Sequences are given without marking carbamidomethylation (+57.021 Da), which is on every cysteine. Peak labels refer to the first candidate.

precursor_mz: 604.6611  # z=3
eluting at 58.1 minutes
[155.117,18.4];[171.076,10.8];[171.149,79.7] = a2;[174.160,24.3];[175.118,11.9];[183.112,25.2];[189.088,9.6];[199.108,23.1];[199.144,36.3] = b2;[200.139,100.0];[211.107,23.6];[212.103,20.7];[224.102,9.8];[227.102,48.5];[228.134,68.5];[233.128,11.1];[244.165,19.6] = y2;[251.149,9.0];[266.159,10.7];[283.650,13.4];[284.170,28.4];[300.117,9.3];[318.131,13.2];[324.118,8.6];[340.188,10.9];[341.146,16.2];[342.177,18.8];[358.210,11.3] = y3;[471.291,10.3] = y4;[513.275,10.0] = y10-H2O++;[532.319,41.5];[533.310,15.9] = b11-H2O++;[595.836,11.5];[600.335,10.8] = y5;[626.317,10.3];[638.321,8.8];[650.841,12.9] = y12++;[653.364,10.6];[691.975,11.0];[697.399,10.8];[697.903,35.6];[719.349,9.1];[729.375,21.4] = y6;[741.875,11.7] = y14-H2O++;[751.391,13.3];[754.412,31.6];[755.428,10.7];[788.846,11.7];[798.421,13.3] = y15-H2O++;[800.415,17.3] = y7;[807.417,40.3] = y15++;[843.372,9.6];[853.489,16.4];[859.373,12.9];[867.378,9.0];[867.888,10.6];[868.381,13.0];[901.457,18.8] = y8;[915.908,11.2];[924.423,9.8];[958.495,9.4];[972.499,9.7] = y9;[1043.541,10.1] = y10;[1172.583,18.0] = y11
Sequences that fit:
1. VVIAEKEAATAEELNPK | 99%
Elemental formula: C79H134N20O28
Intensity explained: 30%
Residues the ladder does not order: I3-E5, P16-K17

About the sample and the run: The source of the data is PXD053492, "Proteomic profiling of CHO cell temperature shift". Organism: Cricetulus griseus. Conditions of this sample: strain: CHO-K1 (monoclonal antibody producing); material: cells; medium: SFM-II; treatment: temperature shift to 31 °C. Protease: trypsin. Acquisition details: instrument Orbitrap Eclipse, fragmentation HCD.